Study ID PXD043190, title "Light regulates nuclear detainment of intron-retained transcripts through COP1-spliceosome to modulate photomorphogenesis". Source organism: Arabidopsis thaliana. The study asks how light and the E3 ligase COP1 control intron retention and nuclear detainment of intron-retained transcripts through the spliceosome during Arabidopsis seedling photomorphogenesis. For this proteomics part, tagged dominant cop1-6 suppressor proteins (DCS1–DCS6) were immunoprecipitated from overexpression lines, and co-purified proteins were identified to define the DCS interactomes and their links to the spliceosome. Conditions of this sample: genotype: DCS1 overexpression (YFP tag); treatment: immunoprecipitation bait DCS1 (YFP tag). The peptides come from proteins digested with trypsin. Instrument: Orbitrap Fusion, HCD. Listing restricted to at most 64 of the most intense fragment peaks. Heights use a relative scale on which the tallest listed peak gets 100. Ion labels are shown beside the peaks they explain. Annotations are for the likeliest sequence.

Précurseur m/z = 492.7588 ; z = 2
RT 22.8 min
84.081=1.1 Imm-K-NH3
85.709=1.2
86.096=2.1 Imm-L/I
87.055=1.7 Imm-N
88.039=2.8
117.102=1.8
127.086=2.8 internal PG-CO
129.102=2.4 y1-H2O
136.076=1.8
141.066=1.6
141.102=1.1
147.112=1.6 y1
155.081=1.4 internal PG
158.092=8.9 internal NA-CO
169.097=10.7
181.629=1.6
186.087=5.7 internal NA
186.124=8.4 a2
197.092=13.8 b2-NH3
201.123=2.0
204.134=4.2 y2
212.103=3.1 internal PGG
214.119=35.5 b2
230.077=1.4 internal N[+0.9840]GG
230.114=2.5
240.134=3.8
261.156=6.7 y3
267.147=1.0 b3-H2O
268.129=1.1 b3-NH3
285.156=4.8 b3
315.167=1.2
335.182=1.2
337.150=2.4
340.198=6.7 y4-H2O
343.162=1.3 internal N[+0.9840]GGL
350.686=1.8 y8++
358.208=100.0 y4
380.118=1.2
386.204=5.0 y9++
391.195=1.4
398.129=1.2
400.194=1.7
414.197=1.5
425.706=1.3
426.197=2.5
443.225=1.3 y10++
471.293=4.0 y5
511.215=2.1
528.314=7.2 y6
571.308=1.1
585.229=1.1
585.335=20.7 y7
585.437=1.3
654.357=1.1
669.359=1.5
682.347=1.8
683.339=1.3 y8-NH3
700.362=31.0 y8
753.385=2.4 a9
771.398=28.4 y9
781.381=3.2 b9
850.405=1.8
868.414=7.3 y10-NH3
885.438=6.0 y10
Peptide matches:
* VNAN[+0.9840]GGLPGGK (99%)
Mods: deamidation on N4; Chemical formula: C41H69N13O15; Calculated monoisotopic mass: 983.5036 Da; Precursor mass error: -0.6 ppm; Explained intensity: 85%; Stretches of unproven order: none